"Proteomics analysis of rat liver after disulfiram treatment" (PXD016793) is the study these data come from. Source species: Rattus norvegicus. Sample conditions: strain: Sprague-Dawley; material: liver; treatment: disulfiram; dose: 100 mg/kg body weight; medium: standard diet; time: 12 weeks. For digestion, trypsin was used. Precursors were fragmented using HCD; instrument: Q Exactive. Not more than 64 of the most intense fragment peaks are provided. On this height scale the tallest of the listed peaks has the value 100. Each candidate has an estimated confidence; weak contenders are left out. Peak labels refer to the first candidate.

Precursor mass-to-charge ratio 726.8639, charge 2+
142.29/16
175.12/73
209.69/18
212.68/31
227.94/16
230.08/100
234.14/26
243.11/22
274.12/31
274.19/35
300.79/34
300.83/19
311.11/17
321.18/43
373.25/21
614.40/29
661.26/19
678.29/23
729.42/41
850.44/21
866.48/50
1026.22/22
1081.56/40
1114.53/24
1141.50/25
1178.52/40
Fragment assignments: y1 +R at 175.12, y2 +V at 274.19, y3 +V at 373.25, y5 +QL at 614.40, y6 +D at 729.42, y7 +H at 866.48, y9 +SQ at 1081.56, b3 +GGQ at 243.11
Top hit: GGQESQHDQLVVR - confident
PTMs: none
Monoisotopic mass: 1451.7117 Da
Matched intensity: 37%
Protein match: Golgi membrane protein 1 (Golm1, A0ABK0M4C4)
Species: Rattus norvegicus
Order taken from the database: G1-Q3, S5-Q6, Q9-L10